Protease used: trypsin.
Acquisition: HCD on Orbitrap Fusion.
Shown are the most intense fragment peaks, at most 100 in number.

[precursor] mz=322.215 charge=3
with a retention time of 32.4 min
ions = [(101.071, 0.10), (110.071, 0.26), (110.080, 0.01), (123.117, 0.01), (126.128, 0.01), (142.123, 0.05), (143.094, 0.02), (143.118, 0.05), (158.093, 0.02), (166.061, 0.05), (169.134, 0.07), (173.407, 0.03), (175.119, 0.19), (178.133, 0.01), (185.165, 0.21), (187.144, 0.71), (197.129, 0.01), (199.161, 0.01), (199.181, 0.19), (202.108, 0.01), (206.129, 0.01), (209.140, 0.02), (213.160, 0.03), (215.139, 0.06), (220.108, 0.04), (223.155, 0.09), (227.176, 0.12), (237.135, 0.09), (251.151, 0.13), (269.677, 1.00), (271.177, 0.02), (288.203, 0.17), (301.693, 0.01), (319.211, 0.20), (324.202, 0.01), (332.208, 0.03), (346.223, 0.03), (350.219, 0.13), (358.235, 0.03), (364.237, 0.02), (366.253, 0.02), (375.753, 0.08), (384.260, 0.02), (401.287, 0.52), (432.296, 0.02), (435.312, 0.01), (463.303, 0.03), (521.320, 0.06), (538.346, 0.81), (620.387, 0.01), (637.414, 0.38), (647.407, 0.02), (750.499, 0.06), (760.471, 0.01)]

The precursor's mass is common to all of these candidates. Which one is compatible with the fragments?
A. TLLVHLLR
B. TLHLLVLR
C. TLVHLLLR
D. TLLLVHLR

Which one? A, TLLVHLLR.

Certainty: very high
Labelled peaks: 175.119: y1, 288.203: y2, 401.287: y3, 538.346: y4, 269.677: y4(2+), 637.414: y5, 319.211: y5(2+), 750.499: y6, 375.753: y6(2+), 432.296: y7(2+), 215.139: b2, 158.093: y1-17, 271.177: y2-17, 384.260: y3-17, 521.320: y4-17, 620.387: y5-17, 197.129: b2-18, 187.144: a2, 185.165: internal-LV-28, 199.181: internal-LL-28, 209.140: internal-VH-28, 213.160: internal-LV, 223.155: internal-HL-28, 227.176: internal-LL, 237.135: internal-VH, 251.151: internal-HL, 350.219: internal-LVH, 364.237: internal-HLL, 463.303: internal-LLVH, 110.071: Imm-H